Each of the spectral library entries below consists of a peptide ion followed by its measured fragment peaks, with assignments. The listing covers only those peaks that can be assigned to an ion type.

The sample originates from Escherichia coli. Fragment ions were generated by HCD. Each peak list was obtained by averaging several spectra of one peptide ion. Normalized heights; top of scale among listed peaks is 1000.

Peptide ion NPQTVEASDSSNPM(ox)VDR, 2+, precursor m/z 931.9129
101.071 (329) imm. Q
175.119 (296) y1
184.108 (151) a2
212.103 (231) b2
226.119 (295) internal-PQ
230.114 (103) internal-QT
290.146 (236) y2
309.156 (196) internal-PQT-H2O
322.151 (219) b3-H2O
323.135 (264) b3-NH3
327.166 (188) internal-PQT
340.162 (521) b3
423.199 (478) b4-H2O
424.184 (309) b4-NH3
441.208 (480) b4
522.267 (553) b5-H2O
540.277 (179) b5
569.304 (172) y5-CH4SO
633.302 (631) y5
651.310 (93) b6-H2O
652.295 (112) b6-NH3
669.320 (291) b6
740.356 (174) b7
747.343 (159) y6
834.378 (226) y7
857.404 (174) y8-CH4SO
874.891 (393) y16²⁺
921.409 (406) y8
922.904 (228) precursor-H2O²⁺
972.435 (136) y9-CH4SO
1036.435 (387) y9
1059.468 (321) y10-CH4SO
1123.467 (785) y10
1130.504 (313) y11-CH4SO
1194.505 (763) y11
1259.549 (447) y12-CH4SO
1305.532 (156) y12-H2O
1323.549 (1000) y12
1358.615 (205) y13-CH4SO
1422.613 (438) y13
1459.660 (229) y14-CH4SO
1523.661 (432) y14
How sure: 99%

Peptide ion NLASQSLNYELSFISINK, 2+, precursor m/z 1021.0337
101.071 (170) imm. Q
102.055 (73) imm. E
120.081 (294) imm. F
129.102 (334) y1-H2O
130.087 (101) y1-NH3
136.076 (302) imm. Y
147.113 (263) y1
157.134 (95) internal-LA-CO
159.077 (90) internal-AS
185.129 (88) internal-LA
200.139 (1000) a2
211.108 (127) b2-NH3
215.140 (117) internal-EL-CO
235.109 (111) internal-SF
243.134 (81) internal-EL
244.130 (123) y2-NH3
261.156 (447) y2
278.114 (136) internal-NY
282.145 (123) b3-NH3
293.115 (77) internal-YE
299.171 (480) b3
329.183 (97) internal-QSL
368.194 (99) b4-H2O
374.242 (108) y3
386.206 (81) b4
407.155 (127) internal-NYE
574.360 (148) y5
808.462 (171) y7
921.556 (80) y8
1050.594 (77) y9
How sure: 99%

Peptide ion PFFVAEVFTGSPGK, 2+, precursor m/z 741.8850
120.082 (1000) imm. F
129.103 (525) y1-H2O
130.087 (144) y1-NH3
147.114 (200) y1
186.125 (86) y2-H2O
187.109 (155) y2-NH3
217.135 (958) a2
245.133 (683) b2
301.189 (516) y3
388.221 (91) y4
392.198 (571) b3
445.245 (106) y5
463.275 (97) a4
491.267 (116) b4
691.347 (86) b6
792.425 (139) y8
921.469 (164) y9
992.508 (317) y10
1091.576 (163) y11
1238.650 (178) y12
1239.649 (230) y12 13C
How sure: 99%

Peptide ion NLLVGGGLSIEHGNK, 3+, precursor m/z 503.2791
110.072 (101) imm. H
129.102 (634) y1-H2O
130.086 (136) y1-NH3
147.113 (261) y1
200.139 (1000) a2
228.134 (359) b2
243.145 (85) y2-H2O
244.129 (276) y2-NH3
261.155 (977) y2
318.177 (123) y3
341.218 (221) b3
455.235 (204) y4
534.774 (111) y11²⁺
584.273 (121) y5
697.361 (99) y6
784.394 (273) y7
1068.542 (234) y11
How sure: 99%

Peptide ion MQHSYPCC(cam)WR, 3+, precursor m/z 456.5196
101.071 (68) imm. Q
104.053 (228) imm. M
110.071 (1000) imm. H
136.075 (580) imm. Y
158.092 (79) y1-NH3
159.091 (106) imm. W
175.119 (271) y1
207.087 (90) internal-HS-H2O
225.098 (98) internal-HS
344.170 (67) y2-NH3
361.100 (67) internal-PCC(cam)
361.197 (56) y2
397.164 (78) b3
466.186 (81) b4-H2O
521.226 (157) y3
607.209 (69) y4-NH3
624.237 (352) y4
704.267 (69) y5-NH3
721.287 (201) y5
How sure: 99%